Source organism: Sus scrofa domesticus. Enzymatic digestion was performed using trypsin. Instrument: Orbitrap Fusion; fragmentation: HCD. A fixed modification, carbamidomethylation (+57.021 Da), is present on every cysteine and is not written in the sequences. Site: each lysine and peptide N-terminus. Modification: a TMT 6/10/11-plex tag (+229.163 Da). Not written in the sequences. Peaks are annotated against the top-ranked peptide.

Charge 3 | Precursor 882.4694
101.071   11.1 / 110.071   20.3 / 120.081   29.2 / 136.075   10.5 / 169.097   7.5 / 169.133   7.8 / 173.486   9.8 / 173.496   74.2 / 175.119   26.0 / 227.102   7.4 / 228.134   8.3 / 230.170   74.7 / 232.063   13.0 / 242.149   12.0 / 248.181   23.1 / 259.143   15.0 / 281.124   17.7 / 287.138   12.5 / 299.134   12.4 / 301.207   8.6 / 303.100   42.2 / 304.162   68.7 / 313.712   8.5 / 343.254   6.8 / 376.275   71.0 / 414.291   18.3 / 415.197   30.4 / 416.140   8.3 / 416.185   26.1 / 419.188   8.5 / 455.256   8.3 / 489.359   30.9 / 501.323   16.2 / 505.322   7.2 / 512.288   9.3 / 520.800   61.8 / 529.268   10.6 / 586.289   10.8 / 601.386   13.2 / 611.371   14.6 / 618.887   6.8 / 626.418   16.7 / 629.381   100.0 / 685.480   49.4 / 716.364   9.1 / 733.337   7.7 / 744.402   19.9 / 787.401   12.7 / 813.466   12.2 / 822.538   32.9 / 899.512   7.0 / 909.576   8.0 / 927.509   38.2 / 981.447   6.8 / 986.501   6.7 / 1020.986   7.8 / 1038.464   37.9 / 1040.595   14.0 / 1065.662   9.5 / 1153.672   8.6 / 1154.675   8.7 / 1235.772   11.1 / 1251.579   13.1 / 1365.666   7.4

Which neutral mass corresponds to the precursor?
2644.386 Da, found by subtracting 1.00728 from the m/z and multiplying the difference by 3.

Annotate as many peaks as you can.
175.119 y_1, 304.162 y_2, 419.188 y_3, 981.447 y_8, 1038.464 y_9, 1251.579 y_11, 301.207 b_1, 414.291 b_2, 501.323 b_3, 629.381 b_4, 813.466 b_6, 927.509 b_7, 1040.595 b_8, 1153.672 b_9, 287.138 y_2-NH3, 611.371 b_4-H2O, 601.386 a_4, 899.512 a_7, 281.124 int PSN-H2O, 299.134 int PSN, 101.071 imm(Q), 120.081 imm(F), 230.170 cleaved tag, 1154.675 b_9 13C

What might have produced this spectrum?
1. ALSQPSNLLQLNVGNAMFVDER 99%

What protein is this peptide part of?
Serpin domain-containing protein (A0A8D0PGG6), residues 168 to 189 (shared; other genes: 16).